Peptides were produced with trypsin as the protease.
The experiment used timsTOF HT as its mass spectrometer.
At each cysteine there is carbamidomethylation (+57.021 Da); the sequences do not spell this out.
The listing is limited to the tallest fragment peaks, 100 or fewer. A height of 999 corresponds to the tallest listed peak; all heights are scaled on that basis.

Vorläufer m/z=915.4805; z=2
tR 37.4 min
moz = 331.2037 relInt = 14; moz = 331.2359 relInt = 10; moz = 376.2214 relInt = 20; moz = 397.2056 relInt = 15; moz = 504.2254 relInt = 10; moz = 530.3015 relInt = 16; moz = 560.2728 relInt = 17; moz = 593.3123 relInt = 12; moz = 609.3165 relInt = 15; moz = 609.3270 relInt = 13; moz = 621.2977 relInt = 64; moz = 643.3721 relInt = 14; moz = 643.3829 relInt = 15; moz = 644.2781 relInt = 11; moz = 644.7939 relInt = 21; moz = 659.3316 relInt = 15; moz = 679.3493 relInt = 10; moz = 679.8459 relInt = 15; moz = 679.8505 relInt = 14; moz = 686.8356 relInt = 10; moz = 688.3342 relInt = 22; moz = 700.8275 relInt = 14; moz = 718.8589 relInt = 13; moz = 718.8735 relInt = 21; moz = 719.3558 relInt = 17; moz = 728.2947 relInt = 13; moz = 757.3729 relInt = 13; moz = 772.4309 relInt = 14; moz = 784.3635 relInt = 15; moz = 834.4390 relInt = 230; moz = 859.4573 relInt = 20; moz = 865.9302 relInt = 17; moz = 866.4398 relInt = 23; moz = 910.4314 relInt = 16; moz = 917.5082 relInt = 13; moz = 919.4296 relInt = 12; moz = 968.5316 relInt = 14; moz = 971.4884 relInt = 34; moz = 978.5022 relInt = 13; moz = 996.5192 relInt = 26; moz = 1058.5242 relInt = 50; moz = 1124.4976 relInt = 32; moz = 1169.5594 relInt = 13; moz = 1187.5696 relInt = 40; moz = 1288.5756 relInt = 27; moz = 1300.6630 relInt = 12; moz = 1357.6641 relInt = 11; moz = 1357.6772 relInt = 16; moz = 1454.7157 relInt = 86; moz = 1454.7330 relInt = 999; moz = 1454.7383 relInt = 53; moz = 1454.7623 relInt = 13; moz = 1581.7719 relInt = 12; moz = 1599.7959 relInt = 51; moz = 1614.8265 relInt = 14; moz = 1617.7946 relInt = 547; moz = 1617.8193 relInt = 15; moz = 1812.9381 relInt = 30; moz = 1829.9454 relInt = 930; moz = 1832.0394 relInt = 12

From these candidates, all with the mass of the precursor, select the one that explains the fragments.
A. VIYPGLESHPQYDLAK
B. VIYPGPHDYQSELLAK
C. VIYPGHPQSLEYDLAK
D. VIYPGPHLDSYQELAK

Answer A: VIYPGLESHPQYDLAK. How many b and y ions does each candidate match? 18 for A, 9 for B, 10 for C and 9 for D.

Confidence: 99%
Peak assignments:
* 331.2359 = y3
* 376.2214 = b3
* 530.3015 = b5
* 609.3270 = y5
* 621.2977 = PGLESH internal
* 643.3829 = b6
* 679.3493 = y12++
* 679.8459 = y12++ iso1
* 679.8505 = y12++ iso1
* 688.3342 = PQYDLA internal
* 718.8589 = y13-H2O++
* 719.3558 = y13-NH3++
* 772.4309 = b7
* 834.4390 = y7
* 859.4573 = b8
* 865.9302 = y15++
* 866.4398 = y15++ iso1
* 971.4884 = y8
* 978.5022 = b9-H2O
* 996.5192 = b9
* 1058.5242 = y9
* 1169.5594 = y10-H2O
* 1187.5696 = y10
* 1300.6630 = y11
* 1357.6772 = y12
* 1454.7330 = y13
* 1599.7959 = y14-H2O
* 1617.7946 = y14
* 1829.9454 = p